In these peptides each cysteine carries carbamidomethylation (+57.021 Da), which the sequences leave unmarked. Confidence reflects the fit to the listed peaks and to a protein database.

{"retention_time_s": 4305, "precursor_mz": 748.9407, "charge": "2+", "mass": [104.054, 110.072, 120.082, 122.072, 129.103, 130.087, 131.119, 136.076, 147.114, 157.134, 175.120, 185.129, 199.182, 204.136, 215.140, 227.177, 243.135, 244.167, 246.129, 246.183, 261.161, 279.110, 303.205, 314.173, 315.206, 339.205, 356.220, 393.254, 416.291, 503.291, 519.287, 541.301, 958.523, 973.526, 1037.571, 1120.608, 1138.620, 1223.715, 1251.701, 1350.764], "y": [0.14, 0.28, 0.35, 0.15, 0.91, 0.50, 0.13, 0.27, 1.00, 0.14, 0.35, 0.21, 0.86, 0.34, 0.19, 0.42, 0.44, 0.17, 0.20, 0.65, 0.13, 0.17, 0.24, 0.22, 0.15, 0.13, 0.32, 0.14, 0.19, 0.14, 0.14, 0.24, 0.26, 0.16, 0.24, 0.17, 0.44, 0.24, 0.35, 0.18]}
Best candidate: IAEIRPEVETIVK (prob. 0.99)
Mass error: +3.9 ppm
Intensity explained: 43%
Bond coverage: 6 of 12
Protein match: Elf1p (ELF1, A0A1D8PTY4)
Protein positions: 156-168
Measured neutral mass: 1495.867 Da
Residues whose order the peaks leave open: I1-A2, I4-E9
Interpreted peaks:
y1 147.11
y1-H2O 129.10
y2 246.18
y1-NH3 130.09
b10 1138.62
b11 1251.70
b9 1037.57
b3 314.17
b2 185.13
b12 1350.76
b10-H2O 1120.61
a2 157.13
b9^2 519.29
Another precursor seems to contribute: IIENAGEEGAVIVGK/2 at m/z 749.91, with y2 204.14, b2 227.18, y3 303.21, b3 356.22, y4 416.29, b5 541.30, y10 958.52

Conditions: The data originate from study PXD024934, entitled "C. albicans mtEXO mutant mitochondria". The sample analysed here came from Candida albicans. The sample: material: isolated mitochondria; extract: FASP trypsin digest. Protein cleavage by trypsin. Recorded with HCD fragmentation (instrument: LTQ Orbitrap Elite).